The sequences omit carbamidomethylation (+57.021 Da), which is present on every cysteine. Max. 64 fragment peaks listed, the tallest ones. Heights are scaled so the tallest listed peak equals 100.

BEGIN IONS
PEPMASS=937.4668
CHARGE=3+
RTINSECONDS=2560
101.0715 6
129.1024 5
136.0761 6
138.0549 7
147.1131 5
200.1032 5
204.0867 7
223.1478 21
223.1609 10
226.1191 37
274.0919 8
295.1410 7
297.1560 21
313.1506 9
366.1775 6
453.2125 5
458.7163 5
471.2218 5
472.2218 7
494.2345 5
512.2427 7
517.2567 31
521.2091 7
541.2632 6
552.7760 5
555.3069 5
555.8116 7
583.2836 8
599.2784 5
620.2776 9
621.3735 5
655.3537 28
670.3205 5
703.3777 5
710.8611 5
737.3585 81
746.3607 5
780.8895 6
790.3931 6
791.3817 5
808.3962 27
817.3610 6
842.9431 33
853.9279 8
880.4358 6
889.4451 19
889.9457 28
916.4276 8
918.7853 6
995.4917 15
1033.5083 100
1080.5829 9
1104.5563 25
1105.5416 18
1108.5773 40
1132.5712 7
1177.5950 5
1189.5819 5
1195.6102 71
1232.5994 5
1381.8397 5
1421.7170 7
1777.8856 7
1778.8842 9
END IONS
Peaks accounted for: y10 1033.5083 | y7 737.3585 | b13 1195.6102 | b12 1108.5773 | y4-NH3^2 226.1191 | y10^2 517.2567 | b7 655.3537 | b19^2 isotope 889.9457 | y8 808.3962 | internal-QAP 297.1560 | b19^2 889.4451 | b11 995.4917 | internal-SPQ 313.1506 | internal-PGDNHV 620.2776 | b19 isotope 1778.8842 | a12 1080.5829 | b18^2 853.9279 | y5 583.2836 | b19 1777.8856 | internal-PGDNH 521.2091 | internal-SPQ-H2O 295.1410 | Q immonium 101.0715 | b17-H2O^2 780.8895 | b19-H2O^2 880.4358 | y8-H2O 790.3931 | internal-PGEGIS 541.2632 | b15^2 710.8611 | y12 1232.5994 | y11^2 552.7760 | b13-H2O 1177.5950 | internal-AQ 200.1032
Leading candidate: RVASGPSPGEGISPQSAQAPQAPGDNHVV
Estimated probability: 90%
Mods: none
Molecular formula: C118H188N38O42
Calculated mass: 2809.3743 Da
Error: +1.5 ppm
Intensity explained: 70%
Cleavages seen: 11 of 28
Source protein: Major vault protein (MVP, Q14764)
Position in protein: 861-889
Species: Homo sapiens
Precursor neutral mass: 2809.379 Da
Residues the ladder does not order: R1-S7, P8-G11, P14-Q15, S16-A17, P20-Q21, P23-G24, D25-V29

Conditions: Species of origin: Homo sapiens. Sample details: material: kidney tissue; method: LC-MS/MS, Q Exactive HF. The peptide ions were fragmented by HCD.